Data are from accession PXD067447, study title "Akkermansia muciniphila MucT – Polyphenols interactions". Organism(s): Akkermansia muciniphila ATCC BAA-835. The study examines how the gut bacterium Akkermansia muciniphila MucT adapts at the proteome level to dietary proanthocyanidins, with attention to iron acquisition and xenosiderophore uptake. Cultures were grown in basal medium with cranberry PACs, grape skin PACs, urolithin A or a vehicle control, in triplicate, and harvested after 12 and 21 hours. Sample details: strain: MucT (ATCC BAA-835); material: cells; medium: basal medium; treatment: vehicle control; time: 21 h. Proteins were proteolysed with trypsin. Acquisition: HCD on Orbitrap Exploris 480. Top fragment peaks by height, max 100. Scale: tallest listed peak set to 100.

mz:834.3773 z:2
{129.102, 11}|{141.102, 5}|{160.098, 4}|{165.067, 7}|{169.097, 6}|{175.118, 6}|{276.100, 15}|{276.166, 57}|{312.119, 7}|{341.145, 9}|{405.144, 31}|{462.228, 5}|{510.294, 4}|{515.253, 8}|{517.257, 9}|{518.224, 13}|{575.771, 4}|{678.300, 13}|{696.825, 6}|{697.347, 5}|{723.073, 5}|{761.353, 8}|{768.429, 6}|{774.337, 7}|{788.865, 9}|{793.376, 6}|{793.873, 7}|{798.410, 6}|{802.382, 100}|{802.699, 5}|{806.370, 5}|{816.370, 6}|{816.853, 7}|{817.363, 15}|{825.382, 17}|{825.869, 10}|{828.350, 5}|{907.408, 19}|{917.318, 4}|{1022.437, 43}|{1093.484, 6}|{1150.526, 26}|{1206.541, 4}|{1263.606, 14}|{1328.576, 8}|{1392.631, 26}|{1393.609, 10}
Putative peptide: M[+15.9949]QELKDTQSEADTR
Confidence in the match: 90%
Competing matches: none found
Mods: oxidation on M1
Molecular formula: C65H110N20O29S
Error: -4.1 ppm
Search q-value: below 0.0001
Protein: GTP cyclohydrolase FolE2 (folE2, B2ULP4)
Taxon: Akkermansia muciniphila
Observed mass: 1666.740 Da
Order taken from the database: M1-Q2, S9-E10, A11-D12
Ions assigned:
y1 175.118
b2 276.100
y2 276.166
b3-CH4SO 341.145
b3 405.144
y4 462.228
b4 518.224
y10²⁺ 575.771
y6 678.300
y12²⁺ 696.825
b6-CH4SO 697.347
b6 761.353
precursor-CH4SO²⁺ 802.382
y7 806.370
precursor-H2O²⁺ 825.382
precursor-NH3²⁺ 825.869
y8 907.408
y9 1022.437
y10 1150.526
b10 1206.541
y11 1263.606